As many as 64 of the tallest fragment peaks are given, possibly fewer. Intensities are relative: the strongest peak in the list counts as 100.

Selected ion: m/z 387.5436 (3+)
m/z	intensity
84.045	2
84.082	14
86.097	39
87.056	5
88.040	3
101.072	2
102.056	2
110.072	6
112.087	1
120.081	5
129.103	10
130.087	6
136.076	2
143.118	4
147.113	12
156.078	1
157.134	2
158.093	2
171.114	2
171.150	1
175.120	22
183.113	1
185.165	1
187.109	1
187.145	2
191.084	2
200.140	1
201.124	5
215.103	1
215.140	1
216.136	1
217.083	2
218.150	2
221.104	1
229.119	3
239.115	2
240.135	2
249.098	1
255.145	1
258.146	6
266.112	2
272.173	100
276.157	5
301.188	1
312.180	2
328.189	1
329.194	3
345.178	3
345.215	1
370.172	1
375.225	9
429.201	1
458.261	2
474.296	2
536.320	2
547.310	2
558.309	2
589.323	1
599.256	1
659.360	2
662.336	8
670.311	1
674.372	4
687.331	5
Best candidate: KSELNDVVEK
Certainty: very high, 99%
PTMs: none | Monoisotopic mass: 1159.6085 Da | Cleavages seen: 8 of 9 | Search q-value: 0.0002 | Source protein: Phosphate import ATP-binding protein PstB (pstB, A0ABY3Z2T0) | Organism: Streptomyces rimosus | Precursor neutral mass: 1159.609 Da | Residues whose order the peaks leave open: K1-S2
Annotation: immonium E-H2O = 84.05, immonium K-NH3 = 84.08, immonium L/I = 86.10, immonium N = 87.06, immonium D = 88.04, immonium E = 102.06, y1-H2O = 129.10, y1-NH3 = 130.09, y1 = 147.11, b2 = 216.14, y2-H2O = 258.15, y2 = 276.16, internal VVE = 328.19, b3 = 345.18, y3 = 375.23, b4 = 458.26, y4 = 474.30, y5 = 589.32, b6-NH3 = 670.31, b6 = 687.33

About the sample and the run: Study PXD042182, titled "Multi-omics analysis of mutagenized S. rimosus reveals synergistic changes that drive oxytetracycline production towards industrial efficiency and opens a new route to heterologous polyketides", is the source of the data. The origin of the sample is Streptomyces rimosus subsp. rimosus. Enzyme used for proteolysis: trypsin. MS/MS acquired on Q Exactive HF. Fragment m/z values are singly charged equivalents where a charge could be assigned, and as recorded otherwise.